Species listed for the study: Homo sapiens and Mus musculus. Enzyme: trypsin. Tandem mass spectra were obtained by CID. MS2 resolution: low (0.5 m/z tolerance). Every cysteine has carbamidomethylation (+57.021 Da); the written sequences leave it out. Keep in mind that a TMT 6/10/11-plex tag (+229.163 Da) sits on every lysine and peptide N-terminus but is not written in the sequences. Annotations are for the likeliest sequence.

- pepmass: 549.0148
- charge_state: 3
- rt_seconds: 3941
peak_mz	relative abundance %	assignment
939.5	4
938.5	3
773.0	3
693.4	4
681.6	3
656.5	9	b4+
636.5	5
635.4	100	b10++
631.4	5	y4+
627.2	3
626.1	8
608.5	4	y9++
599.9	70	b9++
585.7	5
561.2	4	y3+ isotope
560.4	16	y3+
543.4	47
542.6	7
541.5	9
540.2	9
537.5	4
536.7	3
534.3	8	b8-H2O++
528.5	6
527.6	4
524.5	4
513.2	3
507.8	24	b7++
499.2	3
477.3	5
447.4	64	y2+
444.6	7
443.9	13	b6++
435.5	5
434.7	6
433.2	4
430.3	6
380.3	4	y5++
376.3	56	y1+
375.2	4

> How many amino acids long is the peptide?
Peptide length = 11 residues.

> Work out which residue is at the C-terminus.
Lysine (K)

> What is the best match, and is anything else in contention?
SILLTEQALAK
Reliability: very strong

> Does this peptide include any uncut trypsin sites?
Missed cleavages: none.

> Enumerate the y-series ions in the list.
y1, y2, y3, y4, y5 and y9.

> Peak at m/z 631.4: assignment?
The peak at m/z 631.4 is the ion y4+, which here means the last 4 residues (ALAK), charge 1+.

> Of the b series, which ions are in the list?
b4, b6, b7, b9 and b10.